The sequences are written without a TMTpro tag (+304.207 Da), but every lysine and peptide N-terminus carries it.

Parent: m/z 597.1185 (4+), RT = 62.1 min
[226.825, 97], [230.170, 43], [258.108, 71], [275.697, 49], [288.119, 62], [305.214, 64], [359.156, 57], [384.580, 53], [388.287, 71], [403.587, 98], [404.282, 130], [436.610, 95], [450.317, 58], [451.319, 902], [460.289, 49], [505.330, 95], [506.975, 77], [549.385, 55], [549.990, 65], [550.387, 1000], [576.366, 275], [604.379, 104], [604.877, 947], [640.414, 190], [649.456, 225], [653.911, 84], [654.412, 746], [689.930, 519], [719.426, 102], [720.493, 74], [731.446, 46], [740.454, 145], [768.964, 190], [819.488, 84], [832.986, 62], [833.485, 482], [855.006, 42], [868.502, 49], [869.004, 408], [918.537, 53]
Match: VTVDKGVATGEAVVK
Match confidence: secure, 99%
PTMs: only the fixed ones | Error: -0.5 ppm | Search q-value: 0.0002 | Protein match: YCE I like family protein (Bd2001, Q6MLK7) | Protein positions: 143-157 | Precursor neutral mass: 2384.445 Da | Residues the ladder does not order: V3-D4
Annotation:
[226.825, 97] = ?, [230.170, 43] = ?, [258.108, 71] = internal GEA, [275.697, 49] = y2++, [288.119, 62] = internal TGE, [305.214, 64] = intact tag, [359.156, 57] = internal ATGE, [384.580, 53] = ?, [388.287, 71] = ?, [403.587, 98] = ?, [404.282, 130] = b1+, [436.610, 95] = ?, [450.317, 58] = ?, [451.319, 902] = y1+, [460.289, 49] = ?, [505.330, 95] = b2+, [506.975, 77] = ?, [549.385, 55] = ?, [549.990, 65] = ?, [550.387, 1000] = y2+, [576.366, 275] = b5++, [604.379, 104] = ?, [604.877, 947] = b6++, [640.414, 190] = ?, [649.456, 225] = y3+, [653.911, 84] = ?, [654.412, 746] = b7++, [689.930, 519] = b8++, [719.426, 102] = b4+, [720.493, 74] = y4+, [731.446, 46] = b9-H2O++, [740.454, 145] = b9++, [768.964, 190] = b10++, [819.488, 84] = ?, [832.986, 62] = ?, [833.485, 482] = b11++, [855.006, 42] = ?, [868.502, 49] = ?, [869.004, 408] = b12++, [918.537, 53] = b13++

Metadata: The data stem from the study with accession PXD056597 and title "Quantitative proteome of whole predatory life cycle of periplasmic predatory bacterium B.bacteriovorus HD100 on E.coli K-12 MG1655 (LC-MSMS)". Taxonomy: Bdellovibrio bacteriovorus HD100. Conditions of this sample: strain: HD100 and K-12 MG1655; material: cell pellet; genotype: wild type; medium: Ca/HEPES buffer. The protease here was trypsin. MS used: Orbitrap Fusion Lumos.